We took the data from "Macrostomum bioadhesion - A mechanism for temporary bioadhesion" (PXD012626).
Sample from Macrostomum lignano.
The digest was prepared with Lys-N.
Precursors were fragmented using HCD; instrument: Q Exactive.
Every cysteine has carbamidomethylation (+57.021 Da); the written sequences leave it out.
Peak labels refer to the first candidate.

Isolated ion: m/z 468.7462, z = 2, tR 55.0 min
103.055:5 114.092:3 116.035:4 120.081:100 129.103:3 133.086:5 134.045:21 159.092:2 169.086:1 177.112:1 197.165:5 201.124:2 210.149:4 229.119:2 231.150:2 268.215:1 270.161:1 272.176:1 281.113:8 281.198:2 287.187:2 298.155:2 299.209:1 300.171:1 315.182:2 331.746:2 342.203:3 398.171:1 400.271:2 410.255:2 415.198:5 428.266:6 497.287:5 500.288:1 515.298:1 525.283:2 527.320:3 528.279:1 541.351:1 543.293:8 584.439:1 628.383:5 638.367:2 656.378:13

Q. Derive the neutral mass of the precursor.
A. The m/z less the proton mass (1.00728), all multiplied by 2, is 935.478 Da.

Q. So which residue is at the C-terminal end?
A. Aspartate (D).

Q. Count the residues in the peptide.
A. Its length is 7 residues.

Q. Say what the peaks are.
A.
ion	m/z
y1-H2O+	116.035
imm F	120.081
y1+	134.045
imm W	159.092
internal-LD-CO	201.124
internal-LD	229.119
internal-WL-CO	272.176
y2+	281.113
a2+	287.187
b2-NH3+	298.155
internal-WL	300.171
b2+	315.182
internal-LDL	342.203
a3+	400.271
b3-H2O+	410.255
internal-WLD	415.198
b3+	428.266
a4+	515.298
b4-H2O+	525.283
internal-WLDL	528.279
b4+	543.293
a5+	628.383
b5-H2O+	638.367
b5+	656.378

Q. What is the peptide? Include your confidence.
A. {"KWLDLFD": "almost certain"}

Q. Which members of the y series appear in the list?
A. y1 and y2.